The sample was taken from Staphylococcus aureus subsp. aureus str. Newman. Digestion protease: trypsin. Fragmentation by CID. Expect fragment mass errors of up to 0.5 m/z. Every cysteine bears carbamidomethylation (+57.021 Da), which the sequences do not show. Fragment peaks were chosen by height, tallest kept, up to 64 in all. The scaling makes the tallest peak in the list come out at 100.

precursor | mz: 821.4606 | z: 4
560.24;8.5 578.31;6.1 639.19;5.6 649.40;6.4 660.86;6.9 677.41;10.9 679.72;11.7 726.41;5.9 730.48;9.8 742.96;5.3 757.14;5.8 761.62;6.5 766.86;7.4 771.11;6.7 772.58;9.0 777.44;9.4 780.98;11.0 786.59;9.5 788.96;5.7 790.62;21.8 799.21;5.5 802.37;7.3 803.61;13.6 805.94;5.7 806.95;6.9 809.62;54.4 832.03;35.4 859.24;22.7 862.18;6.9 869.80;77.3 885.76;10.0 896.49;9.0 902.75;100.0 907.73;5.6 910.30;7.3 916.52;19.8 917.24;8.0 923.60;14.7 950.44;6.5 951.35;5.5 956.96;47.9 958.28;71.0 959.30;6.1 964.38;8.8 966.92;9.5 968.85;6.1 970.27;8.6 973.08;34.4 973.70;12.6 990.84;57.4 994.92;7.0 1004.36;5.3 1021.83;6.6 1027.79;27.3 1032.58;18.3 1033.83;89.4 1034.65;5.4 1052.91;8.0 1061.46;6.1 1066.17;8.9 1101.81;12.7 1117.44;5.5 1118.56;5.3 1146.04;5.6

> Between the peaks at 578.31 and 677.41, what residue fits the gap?
The interval measures 99.10 and matches valine (V), residue mass 99.07.

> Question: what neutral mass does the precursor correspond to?
In daltons, 3281.813, from (m/z − 1.00728) × 4.

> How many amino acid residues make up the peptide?
A total of 32 residues.

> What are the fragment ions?
761.62 [y7] | 1032.58 [y10 +SIA] | 730.48 [y15++] | 780.98 [y16++ +T] | 809.62 [y17++ +G] | 859.24 [y18++ +V] | 973.08 [y20++ +ID] | 1066.17 [y22++ +SV] | 832.03 [y25+++ +PQH] | 869.80 [y26+++ +L] | 902.75 [y27+++ +V] | 956.96 [y28+++ +Y] | 990.84 [y29+++ +T] | 1033.83 [y30+++ +E] | 578.31 [b5] | 677.41 [b6 +V] | 790.62 [b7 +L] | 862.18 [b16++] | 560.24 [b5-H2O] | 916.52 [y19++ or b27+++]

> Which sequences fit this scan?
AIETYVLPQHSVIDVGTGSGILSIASHLIGVK(+8)
Probability: 99%
Other contenders: nothing close

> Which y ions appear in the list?
y7, y10, y15, y16, y17, y18, y20, y22, y25, y26, y27, y28, y29 and y30.